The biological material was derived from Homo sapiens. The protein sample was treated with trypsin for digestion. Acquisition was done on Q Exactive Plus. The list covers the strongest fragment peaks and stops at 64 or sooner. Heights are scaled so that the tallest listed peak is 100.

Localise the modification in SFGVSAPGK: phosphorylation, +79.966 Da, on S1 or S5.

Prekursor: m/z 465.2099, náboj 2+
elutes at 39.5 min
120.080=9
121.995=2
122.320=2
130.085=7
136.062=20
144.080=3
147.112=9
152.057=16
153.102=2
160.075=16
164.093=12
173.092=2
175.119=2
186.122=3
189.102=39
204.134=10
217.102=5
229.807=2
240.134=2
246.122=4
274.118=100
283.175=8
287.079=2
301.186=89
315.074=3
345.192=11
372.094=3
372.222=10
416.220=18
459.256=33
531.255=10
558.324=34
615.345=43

On the basis of y5 at 459.256, y6 at 558.324 and y7 at 615.345, the site that fits is S1, not S5. S1 is the site: S[+79.9663]FGVSAPGK.

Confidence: 99%
Fragment matches:
274.118: b3-H3PO4
301.186: y3
615.345: y7
558.324: y6
459.256: y5
416.220: prec-H3PO4++
372.222: y4
204.134: y2
531.255: b6-H3PO4
147.112: y1
120.080: imm F
283.175: y3-H2O
130.085: y1-NH3
372.094: b3
315.074: b2
186.122: y2-H2O
287.079: a2